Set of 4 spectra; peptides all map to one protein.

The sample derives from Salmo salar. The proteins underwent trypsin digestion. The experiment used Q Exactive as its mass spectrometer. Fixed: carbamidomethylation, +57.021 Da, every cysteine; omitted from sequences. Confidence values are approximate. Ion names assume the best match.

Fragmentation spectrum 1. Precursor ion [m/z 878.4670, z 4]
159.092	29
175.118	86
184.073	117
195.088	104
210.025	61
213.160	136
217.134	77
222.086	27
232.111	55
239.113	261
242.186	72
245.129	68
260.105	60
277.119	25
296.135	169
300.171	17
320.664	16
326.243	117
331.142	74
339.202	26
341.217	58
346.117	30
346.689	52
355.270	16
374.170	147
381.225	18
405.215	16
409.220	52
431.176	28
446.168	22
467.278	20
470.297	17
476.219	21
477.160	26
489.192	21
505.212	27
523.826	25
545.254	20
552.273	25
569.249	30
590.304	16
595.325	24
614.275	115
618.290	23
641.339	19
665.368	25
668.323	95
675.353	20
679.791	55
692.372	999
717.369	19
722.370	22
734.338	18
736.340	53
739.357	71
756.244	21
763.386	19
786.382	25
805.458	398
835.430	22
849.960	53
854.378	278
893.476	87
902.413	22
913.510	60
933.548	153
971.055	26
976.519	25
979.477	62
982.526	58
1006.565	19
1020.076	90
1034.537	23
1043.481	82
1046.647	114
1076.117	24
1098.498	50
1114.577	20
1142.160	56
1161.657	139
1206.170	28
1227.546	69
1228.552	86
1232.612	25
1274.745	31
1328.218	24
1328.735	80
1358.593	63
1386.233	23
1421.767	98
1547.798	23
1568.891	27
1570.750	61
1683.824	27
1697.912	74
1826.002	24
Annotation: 175.118 is y1 +R, 595.325 is y5, 692.372 is y6 +P, 346.689 is y6(2+), 805.458 is y7 +L, 933.548 is y8 +K, 467.278 is y8(2+), 1046.647 is y9 +L, 523.826 is y9(2+), 1161.657 is y10 +D, 1274.745 is y11 +I, 1568.891 is y13 +FF, 239.113 is b2 +TH, 296.135 is b3 +G, 409.220 is b4 +I, 569.249 is b5 +C, 668.323 is b6 +V, 739.357 is b7 +A, 854.378 is b8 +D, 476.219 is b9(2+) +P, 1098.498 is b10 +F, 1227.546 is b11 +E, 614.275 is b11(2+), 675.353 is y6-NH3, 381.225 is a4, 195.088 is internal-HG, 213.160 is internal-IV, 217.134 is internal-PF-CO, 232.111 is internal-CV-CO, 242.186 is internal-LK, 245.129 is internal-PF, 260.105 is internal-CV, 277.119 is internal-FE, 326.243 is internal-IVL, 331.142 is internal-GIC, 355.270 is internal-LKL, 374.170 is internal-PFE, 446.168 is internal-CVAD, 470.297 is internal-IDLK, 1228.552 is b11 M+1
Likeliest peptide: THGICVADPFEM(+15.99)IVLKDFFIDLKLPYSAVR
Estimated confidence: strong, 90%

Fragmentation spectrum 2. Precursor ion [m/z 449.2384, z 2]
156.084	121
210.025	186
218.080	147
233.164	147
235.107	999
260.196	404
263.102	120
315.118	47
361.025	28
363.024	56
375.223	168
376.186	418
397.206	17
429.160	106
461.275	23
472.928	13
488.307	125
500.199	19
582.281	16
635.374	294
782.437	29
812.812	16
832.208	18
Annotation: 260.196 is y2 +LK, 375.223 is y3 +D, 488.307 is y4 +I, 635.374 is y5 +F, 782.437 is y6 +F, 263.102 is b2 +DF, 235.107 is a2, 376.186 is internal-FID
Likeliest peptide: DFFIDLK
Estimated confidence: very strong, 99%

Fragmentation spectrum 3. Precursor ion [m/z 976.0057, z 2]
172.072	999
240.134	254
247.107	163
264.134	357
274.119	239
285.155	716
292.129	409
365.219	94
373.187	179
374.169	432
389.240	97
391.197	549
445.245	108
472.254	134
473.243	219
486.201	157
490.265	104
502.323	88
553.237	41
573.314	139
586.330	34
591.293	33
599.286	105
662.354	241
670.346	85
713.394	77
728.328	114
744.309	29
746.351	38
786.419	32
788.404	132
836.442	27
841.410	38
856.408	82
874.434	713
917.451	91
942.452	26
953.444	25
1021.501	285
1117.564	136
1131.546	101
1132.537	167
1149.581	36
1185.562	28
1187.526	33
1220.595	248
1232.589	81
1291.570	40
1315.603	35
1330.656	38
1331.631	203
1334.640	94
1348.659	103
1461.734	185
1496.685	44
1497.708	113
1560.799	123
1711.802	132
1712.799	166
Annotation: 389.240 is y3 +LEK, 502.323 is y4 +L, 662.354 is y5 +C, 874.434 is y7 +PD, 1021.501 is y8 +F, 1220.595 is y10 +AQ, 1348.659 is y11 +Q, 1461.734 is y12 +L, 1560.799 is y13 +V, 292.129 is b2 +QY, 391.197 is b3 +V, 490.265 is b4 +V, 1131.546 is y9-H2O, 1132.537 is y9-NH3, 1330.656 is y11-H2O, 1331.631 is y11-NH3, 274.119 is b2-H2O, 373.187 is b3-H2O, 374.169 is b3-NH3, 472.254 is b4-H2O, 473.243 is b4-NH3, 713.394 is b6-H2O, 264.134 is a2, 486.201 is internal-PDCL, 599.286 is internal-PDCLL, 728.328 is internal-PDCLLE
Likeliest peptide: QYVVLQAQFPDCLLEK
Estimated confidence: very strong, 99%

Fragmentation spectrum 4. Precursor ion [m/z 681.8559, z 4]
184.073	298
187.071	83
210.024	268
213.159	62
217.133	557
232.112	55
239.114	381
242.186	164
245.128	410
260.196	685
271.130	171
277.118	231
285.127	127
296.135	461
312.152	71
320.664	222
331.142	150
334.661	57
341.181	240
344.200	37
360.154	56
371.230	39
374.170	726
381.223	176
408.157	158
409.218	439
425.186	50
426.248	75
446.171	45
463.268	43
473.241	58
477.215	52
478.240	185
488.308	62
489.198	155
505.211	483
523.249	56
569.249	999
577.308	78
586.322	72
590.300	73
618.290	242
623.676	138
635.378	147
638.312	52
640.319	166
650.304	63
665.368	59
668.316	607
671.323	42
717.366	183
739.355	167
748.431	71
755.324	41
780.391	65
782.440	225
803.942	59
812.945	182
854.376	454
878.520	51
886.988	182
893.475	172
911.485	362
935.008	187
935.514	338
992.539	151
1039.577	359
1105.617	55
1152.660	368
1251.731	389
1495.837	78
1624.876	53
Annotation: 260.196 is y2 +LK, 488.308 is y4 +ID, 635.378 is y5 +F, 782.440 is y6 +F, 239.114 is b2 +TH, 296.135 is b3 +G, 409.218 is b4 +I, 569.249 is b5 +C, 285.127 is b5(2+), 668.316 is b6 +V, 334.661 is b6(2+), 739.355 is b7 +A, 854.376 is b8 +D, 242.186 is y2-H2O, 650.304 is b6-H2O, 381.223 is a4, 640.319 is a6, 331.142 is internal-GIC, 360.154 is internal-DPF, 374.170 is internal-PFE, 446.171 is internal-CVAD, 489.198 is internal-DPFE
Likeliest peptide: THGICVADPFEM(+15.99)IVLKDFFIDLK
Estimated confidence: strong, 90%

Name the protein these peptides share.
Complement C3 (LOC106605128, A0ABM3ETF7).